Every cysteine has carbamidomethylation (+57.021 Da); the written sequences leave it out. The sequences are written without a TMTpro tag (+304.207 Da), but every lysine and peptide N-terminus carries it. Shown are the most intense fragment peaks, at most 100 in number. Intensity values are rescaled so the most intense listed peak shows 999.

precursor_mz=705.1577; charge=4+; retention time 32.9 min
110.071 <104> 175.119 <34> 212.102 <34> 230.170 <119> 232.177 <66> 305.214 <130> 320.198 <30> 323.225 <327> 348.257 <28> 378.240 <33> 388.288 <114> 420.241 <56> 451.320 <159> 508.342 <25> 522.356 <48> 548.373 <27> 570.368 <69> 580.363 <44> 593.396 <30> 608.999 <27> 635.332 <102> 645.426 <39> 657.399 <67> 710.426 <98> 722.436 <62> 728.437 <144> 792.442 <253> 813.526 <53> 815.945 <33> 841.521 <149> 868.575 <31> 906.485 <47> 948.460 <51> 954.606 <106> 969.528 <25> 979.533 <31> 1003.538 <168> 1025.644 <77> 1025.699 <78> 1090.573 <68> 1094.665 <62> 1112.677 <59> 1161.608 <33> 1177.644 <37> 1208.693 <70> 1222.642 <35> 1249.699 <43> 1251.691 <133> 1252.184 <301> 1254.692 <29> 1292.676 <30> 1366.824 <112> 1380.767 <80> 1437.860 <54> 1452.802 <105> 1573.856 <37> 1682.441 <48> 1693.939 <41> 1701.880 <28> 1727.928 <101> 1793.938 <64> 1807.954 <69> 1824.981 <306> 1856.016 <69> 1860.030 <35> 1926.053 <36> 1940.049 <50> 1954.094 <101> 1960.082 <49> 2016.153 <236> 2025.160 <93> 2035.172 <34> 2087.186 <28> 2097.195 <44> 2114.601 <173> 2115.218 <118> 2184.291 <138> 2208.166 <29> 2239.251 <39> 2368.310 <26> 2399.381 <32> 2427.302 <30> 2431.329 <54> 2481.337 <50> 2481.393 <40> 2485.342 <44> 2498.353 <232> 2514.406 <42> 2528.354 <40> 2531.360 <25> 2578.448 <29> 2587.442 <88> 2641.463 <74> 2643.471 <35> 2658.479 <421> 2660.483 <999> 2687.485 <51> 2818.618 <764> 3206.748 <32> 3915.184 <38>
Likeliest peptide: DSQPSEKAPEDKAAK
Conf.: 0.90
Mods: only the fixed ones; Error: -0.3 ppm; Backbone bonds with an ion: 9 of 14; Protein's organism: Rattus norvegicus; Order not shown by the fragments: S2-Q3, P4-E6, P9-D11
Peak identities: 305.214 tag ion; 420.241 b_1; 451.320 y_1; 522.356 y_2; 593.396 y_3; 635.332 b_3; 710.426 y_8-H2O^2+; 728.437 y_12^3+; 948.460 b_6; 1025.699 y_4; 1366.824 y_7; 1380.767 b_7; 1437.860 y_8

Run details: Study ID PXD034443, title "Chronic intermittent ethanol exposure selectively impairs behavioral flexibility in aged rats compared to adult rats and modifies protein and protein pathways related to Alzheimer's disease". The analysed material came from Rattus norvegicus. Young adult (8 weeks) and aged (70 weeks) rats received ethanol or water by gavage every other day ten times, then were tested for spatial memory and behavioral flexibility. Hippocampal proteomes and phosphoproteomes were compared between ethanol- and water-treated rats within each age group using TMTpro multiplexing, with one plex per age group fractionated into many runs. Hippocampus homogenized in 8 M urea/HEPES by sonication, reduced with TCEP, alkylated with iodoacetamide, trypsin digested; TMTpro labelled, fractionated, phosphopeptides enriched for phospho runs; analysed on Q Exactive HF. Conditions of this sample: material: hippocampus; time: aged (70 weeks old at start); tmt mix: ethanol gavage and water gavage rats; fraction: 24. The proteins had been digested by trypsin. Data acquired on Q Exactive HF.